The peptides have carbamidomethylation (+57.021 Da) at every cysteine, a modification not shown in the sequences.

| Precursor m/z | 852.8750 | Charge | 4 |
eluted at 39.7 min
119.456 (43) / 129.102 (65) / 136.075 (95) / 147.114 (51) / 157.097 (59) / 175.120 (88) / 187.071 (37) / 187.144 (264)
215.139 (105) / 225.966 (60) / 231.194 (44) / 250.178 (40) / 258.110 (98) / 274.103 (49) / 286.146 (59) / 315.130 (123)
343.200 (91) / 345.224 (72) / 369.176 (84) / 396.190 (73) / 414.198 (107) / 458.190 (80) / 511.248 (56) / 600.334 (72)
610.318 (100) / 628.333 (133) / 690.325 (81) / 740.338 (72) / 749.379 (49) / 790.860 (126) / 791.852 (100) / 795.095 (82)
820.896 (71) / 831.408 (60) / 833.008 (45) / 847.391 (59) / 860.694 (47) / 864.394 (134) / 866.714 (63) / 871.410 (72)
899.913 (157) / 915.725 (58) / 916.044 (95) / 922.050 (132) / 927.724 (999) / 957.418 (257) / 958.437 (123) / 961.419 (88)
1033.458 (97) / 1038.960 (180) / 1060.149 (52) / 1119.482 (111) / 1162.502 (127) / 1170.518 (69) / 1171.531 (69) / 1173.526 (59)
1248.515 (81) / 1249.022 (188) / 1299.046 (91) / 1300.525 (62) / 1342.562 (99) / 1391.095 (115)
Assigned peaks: 175.120 = y_1, 690.325 = y_5, 1033.458 = y_8, 1170.518 = y_9, 740.338 = y_12++, 790.860 = y_13++, 864.394 = y_14++, 899.913 = y_15++, 957.418 = y_16++, 1038.960 = y_17++, 1162.502 = y_19++, 1248.515 = y_21++, 1299.046 = y_22++, 1342.562 = y_23++, 1391.095 = y_24++, 927.724 = y_24+++, 215.139 = b_2, 343.200 = b_3, 628.333 = b_6, 511.248 = b_5-H2O, 610.318 = b_6-H2O, 187.144 = a_2, 600.334 = a_6, 129.102 = int. GV-CO, 157.097 = int. GV, 187.071 = int. EG, 258.110 = int. QE, 274.103 = int. TGD, 315.130 = int. QEG, 414.198 = int. QEGV, 458.190 = int. PSTGD, 136.075 = immonium Y, 1171.531 = y_9 isotope, 1249.022 = y_21++ isotope
Proposed peptide: TIQEGVPSTGDSCYDAFTATHHEVDAEWER (confidence 0.99)
Elemental formula: C145H210N40O54S
Precursor mass error: +2.1 ppm
Matched intensity: 70%
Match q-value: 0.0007
Measured neutral mass: 3407.471 Da
Termini: one end was not made by the enzyme

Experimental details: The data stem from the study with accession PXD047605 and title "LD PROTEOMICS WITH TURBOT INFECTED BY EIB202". The biological material was derived from Scophthalmus maximus. Conditions of this sample: material: liver lipid droplets; time: 48 hours post-injection; treatment: PBS injection (control). The sample was digested using trypsin. Spectra were recorded on Q Exactive HF using HCD fragmentation.